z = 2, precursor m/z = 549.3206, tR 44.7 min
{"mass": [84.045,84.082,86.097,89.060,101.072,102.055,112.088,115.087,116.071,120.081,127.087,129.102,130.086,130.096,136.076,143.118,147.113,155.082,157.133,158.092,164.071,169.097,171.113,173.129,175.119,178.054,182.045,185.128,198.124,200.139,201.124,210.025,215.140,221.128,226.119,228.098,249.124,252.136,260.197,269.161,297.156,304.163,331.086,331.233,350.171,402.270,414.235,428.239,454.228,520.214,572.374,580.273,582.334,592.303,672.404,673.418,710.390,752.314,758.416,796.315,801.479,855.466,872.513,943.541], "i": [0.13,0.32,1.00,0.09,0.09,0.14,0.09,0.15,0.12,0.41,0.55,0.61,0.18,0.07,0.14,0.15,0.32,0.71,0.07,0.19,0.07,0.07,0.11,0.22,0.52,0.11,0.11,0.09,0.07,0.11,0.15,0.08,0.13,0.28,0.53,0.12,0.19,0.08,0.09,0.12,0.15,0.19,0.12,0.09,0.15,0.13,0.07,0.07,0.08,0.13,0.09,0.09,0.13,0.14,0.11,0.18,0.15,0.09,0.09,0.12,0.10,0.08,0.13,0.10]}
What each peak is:
147.113 → y(1) +K
260.197 → y(2) +L
331.233 → y(3) +A
402.270 → y(4) +A
572.374 → y(6) +GI
673.418 → y(7) +T
801.479 → y(8) +Q
872.513 → y(9) +A
943.541 → y(10) +A
155.082 → b(2) +GP
226.119 → b(3) +A
297.156 → b(4) +A
129.102 → y(1)-H2O
130.086 → y(1)-NH3
127.087 → a(2)
198.124 → a(3)
269.161 → a(4)
84.045 → imm Q-NH3
84.082 → imm K-NH3
86.097 → imm L/I
101.072 → imm Q
Match: GPAAQTGIAALK
Estimated probability: 0.99
Elemental formula: C48H84N14O15; Monoisotopic mass: 1096.6241 Da; Mass error: +2.4 ppm; Explained intensity: 49%; Bond coverage: 9 of 11; Protein: amidase (MSMEG_3970, A0QZC2); Neutral mass: 1096.627 Da; Stretches of unproven order: G1-P2, G7-I8

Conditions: Source organism: Mycolicibacterium smegmatis MC2 155. Recorded for this sample: strain: MC2155; treatment: anti-FLAG co-immunoprecipitation. The sample was digested using trypsin. Instrument of acquisition: Q Exactive.